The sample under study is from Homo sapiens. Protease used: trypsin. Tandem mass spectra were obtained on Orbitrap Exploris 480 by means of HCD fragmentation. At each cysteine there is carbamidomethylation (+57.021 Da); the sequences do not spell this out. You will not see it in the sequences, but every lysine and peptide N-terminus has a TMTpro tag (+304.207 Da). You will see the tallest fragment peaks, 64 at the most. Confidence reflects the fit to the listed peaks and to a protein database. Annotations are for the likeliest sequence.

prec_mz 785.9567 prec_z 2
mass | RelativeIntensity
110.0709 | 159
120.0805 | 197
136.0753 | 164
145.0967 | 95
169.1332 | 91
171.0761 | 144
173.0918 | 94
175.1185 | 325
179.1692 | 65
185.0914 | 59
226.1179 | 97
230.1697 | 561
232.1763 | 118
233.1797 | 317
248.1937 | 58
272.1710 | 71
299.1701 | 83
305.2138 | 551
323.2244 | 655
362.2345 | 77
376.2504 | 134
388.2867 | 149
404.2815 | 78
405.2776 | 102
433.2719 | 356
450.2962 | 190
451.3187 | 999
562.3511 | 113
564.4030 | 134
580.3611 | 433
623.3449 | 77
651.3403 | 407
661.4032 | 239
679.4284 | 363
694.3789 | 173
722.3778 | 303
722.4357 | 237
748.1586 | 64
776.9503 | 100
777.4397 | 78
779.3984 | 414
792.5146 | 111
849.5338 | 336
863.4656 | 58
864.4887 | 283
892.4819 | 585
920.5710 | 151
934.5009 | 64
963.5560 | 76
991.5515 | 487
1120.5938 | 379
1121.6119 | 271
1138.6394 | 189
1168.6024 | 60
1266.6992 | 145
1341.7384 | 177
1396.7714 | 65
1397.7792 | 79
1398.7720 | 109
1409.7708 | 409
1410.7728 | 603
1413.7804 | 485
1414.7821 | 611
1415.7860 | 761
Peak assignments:
| m/z | ion |
|---|---|
| 451.32 | y1 |
| 580.36 | y2 |
| 679.43 | y3 |
| 792.51 | y4 |
| 849.53 | y5 |
| 920.57 | y6 |
| 1138.64 | y7 |
| 433.27 | b1 |
| 651.34 | b2 |
| 722.38 | b3 |
| 779.40 | b4 |
| 892.48 | b5 |
| 991.55 | b6 |
| 1120.59 | b7 |
| 562.35 | y2-H2O |
| 1121.61 | y7-NH3 |
| 405.28 | a1 |
| 623.34 | a2 |
| 694.38 | a3 |
| 864.49 | a5 |
| 963.56 | a6 |
| 776.95 | p-H2O++ |
| 777.44 | p-NH3++ |
| 305.21 | intact tag |
Candidates:
  QW[Dioxidation]AGLVEK - 0.90
Modifications: dioxidation on W2
Formula: C59[13C]14H117N13[15N]4O20
Monoisotopic mass: 1569.9012 Da
Explained intensity: 47%
Cleavages seen: 7 of 7
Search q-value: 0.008
Protein: Apolipoprotein E (APOE, P02649)
Observed mass: 1569.899 Da
Order not fixed by the main ion series: none